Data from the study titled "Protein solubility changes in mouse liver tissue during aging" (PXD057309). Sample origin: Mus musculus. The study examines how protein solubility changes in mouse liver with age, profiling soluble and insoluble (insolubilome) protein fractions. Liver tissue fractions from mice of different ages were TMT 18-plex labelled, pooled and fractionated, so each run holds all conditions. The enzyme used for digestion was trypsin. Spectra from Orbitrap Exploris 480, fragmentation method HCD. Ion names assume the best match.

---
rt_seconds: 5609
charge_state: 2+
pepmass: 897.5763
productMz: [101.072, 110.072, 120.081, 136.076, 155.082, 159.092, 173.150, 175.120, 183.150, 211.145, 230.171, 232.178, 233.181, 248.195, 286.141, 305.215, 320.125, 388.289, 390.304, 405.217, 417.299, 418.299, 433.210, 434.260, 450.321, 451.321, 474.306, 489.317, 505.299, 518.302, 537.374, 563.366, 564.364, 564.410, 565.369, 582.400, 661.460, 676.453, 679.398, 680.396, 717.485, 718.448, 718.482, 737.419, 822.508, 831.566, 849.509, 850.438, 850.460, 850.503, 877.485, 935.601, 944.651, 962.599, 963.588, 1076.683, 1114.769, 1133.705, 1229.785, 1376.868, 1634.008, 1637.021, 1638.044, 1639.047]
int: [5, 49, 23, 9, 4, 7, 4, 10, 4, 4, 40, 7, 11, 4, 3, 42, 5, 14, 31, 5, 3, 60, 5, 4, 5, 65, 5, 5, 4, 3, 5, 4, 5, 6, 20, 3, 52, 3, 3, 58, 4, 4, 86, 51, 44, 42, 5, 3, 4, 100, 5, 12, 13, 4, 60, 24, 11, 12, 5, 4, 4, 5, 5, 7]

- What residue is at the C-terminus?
  That is lysine (K).

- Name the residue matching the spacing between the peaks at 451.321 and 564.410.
  Taking the difference yields 113.089, in agreement with leucine or isoleucine (L/I), residue mass 113.084.

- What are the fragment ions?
  850.503: b5 | 718.482: y4 | 451.321: y1 | 418.299: b1 | 963.588: b6 | 680.396: b3 | 661.460: y3 | 737.419: b4 | 822.508: a5 | 831.566: y5 | 305.215: intact tag | 390.304: a1 | 120.081: immonium F | 565.369: b2 | 944.651: y6 | 564.410: y2 | 433.210: internal-FDGL | 537.374: a2 | 320.125: internal-FDG | 1229.785: y9 | 183.150: internal-PL-28 | 155.082: internal-GP | 211.145: internal-PL | 286.141: internal-DGL

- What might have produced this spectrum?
  [TMTpro]-LFDGLILGPLK[TMTpro]
Certainty: 0.99

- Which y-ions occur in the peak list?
  y1, y2, y3, y4, y5, y6 and y9.

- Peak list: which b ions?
  b1, b2, b3, b4, b5 and b6.

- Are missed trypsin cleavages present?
  Zero.